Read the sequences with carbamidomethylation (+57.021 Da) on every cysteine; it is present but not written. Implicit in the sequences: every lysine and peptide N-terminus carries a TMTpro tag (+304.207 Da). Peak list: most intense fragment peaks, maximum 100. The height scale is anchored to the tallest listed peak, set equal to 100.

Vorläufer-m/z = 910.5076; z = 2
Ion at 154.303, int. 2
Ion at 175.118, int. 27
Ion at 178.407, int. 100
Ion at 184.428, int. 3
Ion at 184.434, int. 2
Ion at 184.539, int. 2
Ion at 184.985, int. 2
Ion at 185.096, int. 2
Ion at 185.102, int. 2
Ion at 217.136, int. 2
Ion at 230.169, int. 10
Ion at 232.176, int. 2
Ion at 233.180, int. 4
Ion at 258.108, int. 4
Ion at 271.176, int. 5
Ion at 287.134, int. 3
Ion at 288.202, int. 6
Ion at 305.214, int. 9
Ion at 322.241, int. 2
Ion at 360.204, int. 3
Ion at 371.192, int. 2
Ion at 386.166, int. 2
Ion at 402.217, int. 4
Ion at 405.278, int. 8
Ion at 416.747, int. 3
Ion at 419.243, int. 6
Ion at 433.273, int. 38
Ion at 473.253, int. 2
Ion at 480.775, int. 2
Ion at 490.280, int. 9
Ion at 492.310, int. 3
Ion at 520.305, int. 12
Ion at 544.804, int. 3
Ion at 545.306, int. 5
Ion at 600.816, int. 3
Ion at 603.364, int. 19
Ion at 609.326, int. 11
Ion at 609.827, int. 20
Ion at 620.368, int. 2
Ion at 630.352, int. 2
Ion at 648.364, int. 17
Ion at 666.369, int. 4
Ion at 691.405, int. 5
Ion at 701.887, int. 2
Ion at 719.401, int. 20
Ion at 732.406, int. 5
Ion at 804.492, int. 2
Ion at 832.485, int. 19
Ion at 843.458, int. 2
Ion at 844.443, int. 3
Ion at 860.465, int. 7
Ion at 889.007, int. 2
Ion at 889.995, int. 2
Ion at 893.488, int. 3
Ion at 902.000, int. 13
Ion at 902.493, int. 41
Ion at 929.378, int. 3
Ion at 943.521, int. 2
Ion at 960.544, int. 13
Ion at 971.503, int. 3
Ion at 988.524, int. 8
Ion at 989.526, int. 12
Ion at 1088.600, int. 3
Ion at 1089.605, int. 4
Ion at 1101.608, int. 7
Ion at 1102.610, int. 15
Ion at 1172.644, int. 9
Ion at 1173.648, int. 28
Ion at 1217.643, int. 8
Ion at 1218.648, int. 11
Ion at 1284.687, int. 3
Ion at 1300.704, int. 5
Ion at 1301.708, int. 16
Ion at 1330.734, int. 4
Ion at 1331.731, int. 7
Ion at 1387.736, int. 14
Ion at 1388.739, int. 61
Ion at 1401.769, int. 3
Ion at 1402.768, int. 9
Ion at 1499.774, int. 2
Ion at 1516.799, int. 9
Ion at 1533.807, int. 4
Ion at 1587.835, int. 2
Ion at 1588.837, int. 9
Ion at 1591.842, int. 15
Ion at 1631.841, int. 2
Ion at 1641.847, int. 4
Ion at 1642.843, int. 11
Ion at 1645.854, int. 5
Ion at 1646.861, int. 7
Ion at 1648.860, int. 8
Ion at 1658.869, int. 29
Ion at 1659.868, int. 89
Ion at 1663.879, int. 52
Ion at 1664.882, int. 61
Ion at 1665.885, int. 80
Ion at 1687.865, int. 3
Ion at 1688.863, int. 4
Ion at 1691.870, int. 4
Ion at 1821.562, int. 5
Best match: QSQALQQELAMLR - confident, 99%
Modified residues: only the fixed ones
Theoretical neutral mass: 1818.9947 Da
Precursor error: +3.3 ppm
Matched intensity: 29%
From protein: Serine/threonine-protein kinase MRCK gamma (CDC42BPG, Q6DT37)
Species: Homo sapiens
Peak annotations: 175.118 [y1]; 271.176 [y2-NH3]; 287.134 [int. SQA]; 288.202 [y2]; 305.214 [intact tag]; 371.192 [int. QEL]; 386.166 [int. QQE]; 402.217 [y3-NH3]; 405.278 [a1]; 419.243 [y3]; 433.273 [b1]; 473.253 [y4-NH3]; 490.280 [y4]; 492.310 [a2]; 520.305 [b2]; 603.364 [y5]; 620.368 [a3]; 630.352 [b3-H2O]; 648.364 [b3]; 691.405 [a4]; 719.401 [b4]; 732.406 [y6]; 804.492 [a5]; 832.485 [b5]; 860.465 [y7]; 943.521 [b6-NH3]; 960.544 [b6]; 971.503 [y8-NH3]; 988.524 [y8]; 1088.600 [b7]; 1089.605 [b7 isotope]; 1101.608 [y9]; 1172.644 [y10]; 1217.643 [b8]; 1218.648 [b8 isotope]; 1300.704 [y11]; 1330.734 [b9]; 1387.736 [y12]; 1401.769 [b10]

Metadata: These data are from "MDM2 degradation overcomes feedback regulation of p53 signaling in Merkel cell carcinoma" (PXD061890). Sample source (organism): Homo sapiens. The peptides come from proteins digested with trypsin. Fragment spectra were generated by HCD and measured on Orbitrap Fusion Lumos.